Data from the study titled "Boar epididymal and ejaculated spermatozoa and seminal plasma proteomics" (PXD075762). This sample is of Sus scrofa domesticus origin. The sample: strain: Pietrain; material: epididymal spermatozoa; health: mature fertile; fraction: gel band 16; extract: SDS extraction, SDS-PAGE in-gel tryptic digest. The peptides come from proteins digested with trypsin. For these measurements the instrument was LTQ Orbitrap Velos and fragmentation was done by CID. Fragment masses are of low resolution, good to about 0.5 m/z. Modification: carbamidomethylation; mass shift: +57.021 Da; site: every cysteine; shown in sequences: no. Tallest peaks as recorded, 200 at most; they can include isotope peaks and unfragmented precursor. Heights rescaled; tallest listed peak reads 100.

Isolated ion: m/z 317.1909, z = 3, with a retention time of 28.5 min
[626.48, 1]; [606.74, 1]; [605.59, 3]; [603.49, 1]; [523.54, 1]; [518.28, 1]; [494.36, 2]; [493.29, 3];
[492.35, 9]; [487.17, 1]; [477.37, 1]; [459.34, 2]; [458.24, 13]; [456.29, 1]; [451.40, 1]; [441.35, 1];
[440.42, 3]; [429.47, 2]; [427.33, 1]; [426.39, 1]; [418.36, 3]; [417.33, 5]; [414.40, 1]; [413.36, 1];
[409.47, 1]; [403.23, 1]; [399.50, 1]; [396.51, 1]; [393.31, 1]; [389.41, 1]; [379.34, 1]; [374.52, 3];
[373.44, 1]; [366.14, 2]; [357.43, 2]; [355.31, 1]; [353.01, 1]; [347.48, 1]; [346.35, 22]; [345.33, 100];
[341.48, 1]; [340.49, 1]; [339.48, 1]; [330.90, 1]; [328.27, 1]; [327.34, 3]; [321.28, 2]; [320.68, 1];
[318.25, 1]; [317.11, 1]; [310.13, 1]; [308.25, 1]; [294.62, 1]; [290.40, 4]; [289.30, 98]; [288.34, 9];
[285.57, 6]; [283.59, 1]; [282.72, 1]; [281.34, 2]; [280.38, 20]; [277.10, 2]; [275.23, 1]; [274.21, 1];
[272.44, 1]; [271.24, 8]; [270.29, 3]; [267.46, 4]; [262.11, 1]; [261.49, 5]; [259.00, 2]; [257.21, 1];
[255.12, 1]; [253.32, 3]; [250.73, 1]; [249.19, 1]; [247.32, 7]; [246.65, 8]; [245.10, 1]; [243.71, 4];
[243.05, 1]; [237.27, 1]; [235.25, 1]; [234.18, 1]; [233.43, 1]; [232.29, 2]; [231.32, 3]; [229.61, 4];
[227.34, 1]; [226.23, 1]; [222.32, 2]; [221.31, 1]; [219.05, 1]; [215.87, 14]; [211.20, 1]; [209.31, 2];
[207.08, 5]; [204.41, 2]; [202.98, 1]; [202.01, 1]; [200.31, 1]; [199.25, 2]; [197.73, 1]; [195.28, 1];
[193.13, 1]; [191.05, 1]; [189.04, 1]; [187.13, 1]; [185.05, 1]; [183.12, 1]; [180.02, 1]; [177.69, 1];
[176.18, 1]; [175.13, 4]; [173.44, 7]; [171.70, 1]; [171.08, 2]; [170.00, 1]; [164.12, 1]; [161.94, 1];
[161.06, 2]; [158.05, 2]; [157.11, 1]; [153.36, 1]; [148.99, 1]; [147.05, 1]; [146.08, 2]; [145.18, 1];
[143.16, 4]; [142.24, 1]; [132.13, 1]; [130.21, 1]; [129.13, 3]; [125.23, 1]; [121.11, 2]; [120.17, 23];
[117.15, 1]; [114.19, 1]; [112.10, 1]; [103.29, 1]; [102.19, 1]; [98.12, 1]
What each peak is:
* 345.33 = y3
* 120.17 = imm. F
* 458.24 = b4
* 492.35 = y4
* 288.34 = y2
* 271.24 = y2-NH3
* 175.13 = y1
* 493.29 = y4 13C
* 459.34 = b4 13C
Peptide candidates:
- LRSTFGLR | high
Modifications: none | Calculated mass: 948.5505 Da | Precursor mass error: +0.4 ppm | Cleavages seen: 4 of 7 | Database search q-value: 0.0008 | Precursor neutral mass: 948.551 Da